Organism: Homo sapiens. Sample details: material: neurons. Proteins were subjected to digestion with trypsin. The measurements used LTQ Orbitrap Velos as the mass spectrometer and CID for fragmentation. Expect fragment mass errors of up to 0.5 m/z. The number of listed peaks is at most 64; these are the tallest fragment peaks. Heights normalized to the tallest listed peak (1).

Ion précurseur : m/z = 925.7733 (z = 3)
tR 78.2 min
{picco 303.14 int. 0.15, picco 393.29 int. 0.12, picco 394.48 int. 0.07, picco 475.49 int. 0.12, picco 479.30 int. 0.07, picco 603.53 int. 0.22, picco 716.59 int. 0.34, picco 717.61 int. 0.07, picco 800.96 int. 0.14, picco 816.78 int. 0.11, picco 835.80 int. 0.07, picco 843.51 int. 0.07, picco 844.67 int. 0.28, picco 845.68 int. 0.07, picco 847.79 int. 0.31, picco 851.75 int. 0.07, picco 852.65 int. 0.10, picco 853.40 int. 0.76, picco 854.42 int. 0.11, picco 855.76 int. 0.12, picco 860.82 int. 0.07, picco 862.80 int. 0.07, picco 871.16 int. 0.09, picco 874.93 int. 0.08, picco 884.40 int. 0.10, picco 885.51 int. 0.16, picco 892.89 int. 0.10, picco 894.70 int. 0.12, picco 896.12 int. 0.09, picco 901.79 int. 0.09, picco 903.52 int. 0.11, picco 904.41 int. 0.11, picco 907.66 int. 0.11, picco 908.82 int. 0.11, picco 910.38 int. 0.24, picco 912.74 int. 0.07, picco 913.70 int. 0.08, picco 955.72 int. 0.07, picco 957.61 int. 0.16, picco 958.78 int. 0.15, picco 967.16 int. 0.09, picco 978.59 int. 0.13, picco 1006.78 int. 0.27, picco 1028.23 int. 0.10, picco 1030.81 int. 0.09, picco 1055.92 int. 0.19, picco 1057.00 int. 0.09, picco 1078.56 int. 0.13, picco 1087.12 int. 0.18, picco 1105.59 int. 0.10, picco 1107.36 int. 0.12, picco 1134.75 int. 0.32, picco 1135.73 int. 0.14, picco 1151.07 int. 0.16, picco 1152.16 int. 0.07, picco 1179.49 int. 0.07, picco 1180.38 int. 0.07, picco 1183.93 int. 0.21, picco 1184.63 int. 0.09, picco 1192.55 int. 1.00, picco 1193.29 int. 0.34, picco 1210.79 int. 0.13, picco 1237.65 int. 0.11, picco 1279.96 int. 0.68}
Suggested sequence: unidentified
Observed mass: 2774.298 Da